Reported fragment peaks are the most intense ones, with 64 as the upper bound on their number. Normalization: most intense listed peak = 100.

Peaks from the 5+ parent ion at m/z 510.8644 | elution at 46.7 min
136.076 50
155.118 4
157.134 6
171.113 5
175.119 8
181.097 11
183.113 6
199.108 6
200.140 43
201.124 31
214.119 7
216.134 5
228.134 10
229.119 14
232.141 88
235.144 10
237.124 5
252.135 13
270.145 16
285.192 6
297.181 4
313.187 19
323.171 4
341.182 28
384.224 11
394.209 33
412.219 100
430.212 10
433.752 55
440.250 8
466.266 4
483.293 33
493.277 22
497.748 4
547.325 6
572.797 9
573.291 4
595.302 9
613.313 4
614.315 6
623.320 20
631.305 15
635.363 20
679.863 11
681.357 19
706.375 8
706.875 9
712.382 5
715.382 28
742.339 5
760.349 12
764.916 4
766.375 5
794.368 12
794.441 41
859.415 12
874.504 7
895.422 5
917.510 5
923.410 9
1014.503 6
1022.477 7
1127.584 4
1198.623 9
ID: VEVRPMM[Oxidation]YVALTYDHRLIDGR
Conf.: probable
Competing matches: VEVRPM[Oxidation]MYVALTYDHRLIDGR, unlikely
Localization is not certain.
Mods: oxidation on M7 | Molecular formula: C112H180N32O32S2 | Precursor mass error: -1.0 ppm | Matched intensity: 38% | Bonds covered: 11 of 20 | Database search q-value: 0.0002 | Residues whose order the peaks leave open: V1-E2, V3-M6, Y13-D14, H15-D19
Peak assignments for the first candidate:
175.12  y1
232.14  y2
433.75  y7²⁺
572.80  y9²⁺
623.32  y10²⁺
679.86  y11²⁺
715.38  y12²⁺
764.92  y13²⁺
229.12  b2
712.38  b6
859.42  b7
430.21  b7²⁺
1022.48  b8
614.32  y10-H2O²⁺
706.38  y12-H2O²⁺
706.88  y12-NH3²⁺
201.12  a2
136.08  Y immonium

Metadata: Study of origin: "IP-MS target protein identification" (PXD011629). Proteins were digested with trypsin. Ions fragmented via HCD.